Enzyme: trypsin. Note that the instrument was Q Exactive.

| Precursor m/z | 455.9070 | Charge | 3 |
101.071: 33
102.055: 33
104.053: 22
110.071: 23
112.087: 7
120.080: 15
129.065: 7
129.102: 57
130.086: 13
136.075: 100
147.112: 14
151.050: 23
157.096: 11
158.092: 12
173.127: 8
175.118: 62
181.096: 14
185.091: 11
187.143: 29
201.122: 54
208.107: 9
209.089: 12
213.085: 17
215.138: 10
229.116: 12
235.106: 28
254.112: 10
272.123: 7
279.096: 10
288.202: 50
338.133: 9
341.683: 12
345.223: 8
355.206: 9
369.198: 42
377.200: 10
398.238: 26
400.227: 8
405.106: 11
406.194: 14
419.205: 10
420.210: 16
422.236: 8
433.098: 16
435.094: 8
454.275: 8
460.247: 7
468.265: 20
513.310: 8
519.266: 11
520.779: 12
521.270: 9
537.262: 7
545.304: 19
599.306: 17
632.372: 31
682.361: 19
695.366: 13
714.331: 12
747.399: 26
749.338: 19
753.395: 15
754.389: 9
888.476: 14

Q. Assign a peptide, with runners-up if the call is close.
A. VEPSSLAHAEGLR (0.99)

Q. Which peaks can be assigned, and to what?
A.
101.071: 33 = ?
102.055: 33 = immonium E
104.053: 22 = ?
110.071: 23 = immonium H
112.087: 7 = immonium R-NH3
120.080: 15 = ?
129.065: 7 = ?
129.102: 57 = ?
130.086: 13 = ?
136.075: 100 = ?
147.112: 14 = ?
151.050: 23 = ?
157.096: 11 = ?
158.092: 12 = y1-NH3
173.127: 8 = ?
175.118: 62 = y1
181.096: 14 = ?
185.091: 11 = ?
187.143: 29 = ?
201.122: 54 = a2
208.107: 9 = ?
209.089: 12 = ?
213.085: 17 = ?
215.138: 10 = ?
229.116: 12 = b2
235.106: 28 = ?
254.112: 10 = int. PSS-H2O
272.123: 7 = int. PSS
279.096: 10 = ?
288.202: 50 = y2
338.133: 9 = ?
341.683: 12 = y6(2+)
345.223: 8 = y3
355.206: 9 = ?
369.198: 42 = ?
377.200: 10 = y7(2+)
398.238: 26 = ?
400.227: 8 = ?
405.106: 11 = ?
406.194: 14 = ?
419.205: 10 = ?
420.210: 16 = ?
422.236: 8 = ?
433.098: 16 = ?
435.094: 8 = ?
454.275: 8 = ?
460.247: 7 = ?
468.265: 20 = ?
513.310: 8 = ?
519.266: 11 = ?
520.779: 12 = y10(2+)
521.270: 9 = ?
537.262: 7 = ?
545.304: 19 = y5
599.306: 17 = ?
632.372: 31 = ?
682.361: 19 = y6
695.366: 13 = ?
714.331: 12 = ?
747.399: 26 = ?
749.338: 19 = ?
753.395: 15 = y7
754.389: 9 = ?
888.476: 14 = ?

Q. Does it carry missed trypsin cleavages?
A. No site was missed.